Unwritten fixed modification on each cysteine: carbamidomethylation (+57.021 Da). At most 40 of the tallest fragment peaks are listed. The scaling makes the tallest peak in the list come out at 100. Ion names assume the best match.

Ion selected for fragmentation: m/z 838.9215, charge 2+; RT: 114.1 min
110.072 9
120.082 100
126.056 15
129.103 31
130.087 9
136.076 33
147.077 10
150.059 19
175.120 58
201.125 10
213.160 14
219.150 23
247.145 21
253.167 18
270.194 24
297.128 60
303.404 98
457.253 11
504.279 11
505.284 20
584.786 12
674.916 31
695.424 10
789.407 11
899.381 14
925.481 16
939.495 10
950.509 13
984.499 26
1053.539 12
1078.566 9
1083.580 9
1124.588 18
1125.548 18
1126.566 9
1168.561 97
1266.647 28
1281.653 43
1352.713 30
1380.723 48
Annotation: 150.059 y1; 297.128 y2; 270.194 b2; 695.424 b6; 939.495 b8; 1053.539 b10; 1168.561 b11; 584.786 b11(2+); 1281.653 b12; 1380.723 b13; 253.167 b2-17; 201.125 TV internal; 213.160 IV internal; 219.150 VF-28 internal; 247.145 VF internal; 120.082 Imm-F
Best candidate: IRPTVQEDGGDIVFM (99%)
Modified residues: none | Formula: C73H117N19O24S | Calculated monoisotopic mass: 1675.8240 Da | Precursor error: +2.7 ppm | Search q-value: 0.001 | Precursor neutral mass: 1675.828 Da | Termini: one end was not made by the enzyme

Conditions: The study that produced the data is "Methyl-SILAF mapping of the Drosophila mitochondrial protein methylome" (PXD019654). The sample material stems from Drosophila melanogaster. Digestion: trypsin. Fragmentation type: HCD.